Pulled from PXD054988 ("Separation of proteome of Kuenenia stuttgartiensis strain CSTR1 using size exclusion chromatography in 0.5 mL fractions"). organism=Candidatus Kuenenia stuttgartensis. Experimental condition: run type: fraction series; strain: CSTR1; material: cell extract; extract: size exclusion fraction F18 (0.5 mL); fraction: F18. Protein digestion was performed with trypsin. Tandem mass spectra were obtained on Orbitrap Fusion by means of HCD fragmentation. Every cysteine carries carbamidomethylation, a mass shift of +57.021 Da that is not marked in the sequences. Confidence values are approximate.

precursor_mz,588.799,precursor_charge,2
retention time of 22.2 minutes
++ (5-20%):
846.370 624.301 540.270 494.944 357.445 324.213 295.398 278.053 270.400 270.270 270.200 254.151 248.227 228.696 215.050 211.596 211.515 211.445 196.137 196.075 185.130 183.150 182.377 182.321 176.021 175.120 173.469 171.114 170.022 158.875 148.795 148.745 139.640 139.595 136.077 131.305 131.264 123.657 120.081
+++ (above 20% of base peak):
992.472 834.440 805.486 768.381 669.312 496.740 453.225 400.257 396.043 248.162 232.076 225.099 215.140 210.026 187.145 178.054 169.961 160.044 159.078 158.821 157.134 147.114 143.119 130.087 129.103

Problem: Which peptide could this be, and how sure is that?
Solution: AISHVEYETK
Confidence: confident, 99%

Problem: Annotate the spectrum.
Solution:
  147.114 y1
  248.162 y2
  540.270 y4
  669.312 y5
  768.381 y6
  453.225 y7++
  992.472 y8
  496.740 y8++
  185.130 b2
  129.103 y1-H2O
  130.087 y1-NH3
  254.151 b3-H2O
  157.134 a2
  136.077 imm. Y

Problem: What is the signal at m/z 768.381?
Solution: That peak, m/z 768.381, is y6: the last 6 residues (VEYETK), charge 1+.

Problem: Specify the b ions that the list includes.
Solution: b2.